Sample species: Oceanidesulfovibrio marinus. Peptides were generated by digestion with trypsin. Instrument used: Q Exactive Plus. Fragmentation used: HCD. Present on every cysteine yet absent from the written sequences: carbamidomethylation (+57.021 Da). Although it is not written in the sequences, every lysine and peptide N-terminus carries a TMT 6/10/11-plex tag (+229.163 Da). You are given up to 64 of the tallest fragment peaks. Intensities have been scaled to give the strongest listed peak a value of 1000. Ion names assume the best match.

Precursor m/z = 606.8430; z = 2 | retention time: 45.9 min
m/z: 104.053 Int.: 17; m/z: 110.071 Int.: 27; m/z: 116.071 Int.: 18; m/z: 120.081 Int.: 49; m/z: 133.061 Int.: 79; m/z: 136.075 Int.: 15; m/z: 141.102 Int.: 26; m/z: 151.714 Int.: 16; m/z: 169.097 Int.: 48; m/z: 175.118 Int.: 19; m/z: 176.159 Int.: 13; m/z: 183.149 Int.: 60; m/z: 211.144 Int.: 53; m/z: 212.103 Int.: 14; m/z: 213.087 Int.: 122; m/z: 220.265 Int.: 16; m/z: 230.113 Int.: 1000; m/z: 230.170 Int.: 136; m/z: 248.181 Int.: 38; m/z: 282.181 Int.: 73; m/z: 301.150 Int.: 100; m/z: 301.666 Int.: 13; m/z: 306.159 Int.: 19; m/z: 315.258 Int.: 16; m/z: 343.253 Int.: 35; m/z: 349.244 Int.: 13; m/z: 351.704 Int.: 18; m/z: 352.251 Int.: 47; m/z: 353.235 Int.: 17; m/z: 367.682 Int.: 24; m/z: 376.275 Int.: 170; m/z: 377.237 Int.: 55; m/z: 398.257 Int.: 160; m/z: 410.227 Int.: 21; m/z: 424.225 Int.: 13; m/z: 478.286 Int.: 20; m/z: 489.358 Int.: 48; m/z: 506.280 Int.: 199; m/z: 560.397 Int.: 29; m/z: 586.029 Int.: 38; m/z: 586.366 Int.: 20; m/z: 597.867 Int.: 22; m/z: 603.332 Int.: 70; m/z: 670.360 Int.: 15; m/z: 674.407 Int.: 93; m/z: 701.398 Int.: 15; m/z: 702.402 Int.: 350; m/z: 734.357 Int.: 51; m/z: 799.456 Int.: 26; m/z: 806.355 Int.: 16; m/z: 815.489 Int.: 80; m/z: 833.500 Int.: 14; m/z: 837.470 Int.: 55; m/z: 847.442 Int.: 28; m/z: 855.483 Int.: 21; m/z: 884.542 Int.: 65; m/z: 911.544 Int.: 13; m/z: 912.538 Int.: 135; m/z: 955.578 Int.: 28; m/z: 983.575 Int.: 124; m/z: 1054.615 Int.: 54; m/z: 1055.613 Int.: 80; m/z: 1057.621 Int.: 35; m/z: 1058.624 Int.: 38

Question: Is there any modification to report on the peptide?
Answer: No reportable modification.

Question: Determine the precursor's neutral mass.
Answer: The calculation (m/z − 1.00728) × 2 returns 1211.671 Da.

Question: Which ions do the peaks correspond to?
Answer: 133.061 [y1] | 230.113 [y2] | 301.150 [y3] | 377.237 [b1] | 506.280 [b2] | 603.332 [b3] | 702.402 [b4] | 799.456 [b5] | 912.538 [b6] | 983.575 [b7] | 212.103 [y2-H2O] | 213.087 [y2-NH3] | 349.244 [a1] | 478.286 [a2] | 674.407 [a4] | 884.542 [a6] | 955.578 [a7] | 141.102 [internal AP-CO] | 169.097 [internal AP] | 183.149 [internal PI-CO] | 211.144 [internal PI] | 282.181 [internal PIA] | 120.081 [Imm-F] | 230.170 [cleaved tag]

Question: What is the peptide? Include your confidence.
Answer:
1. FEPVPIAPN [99%]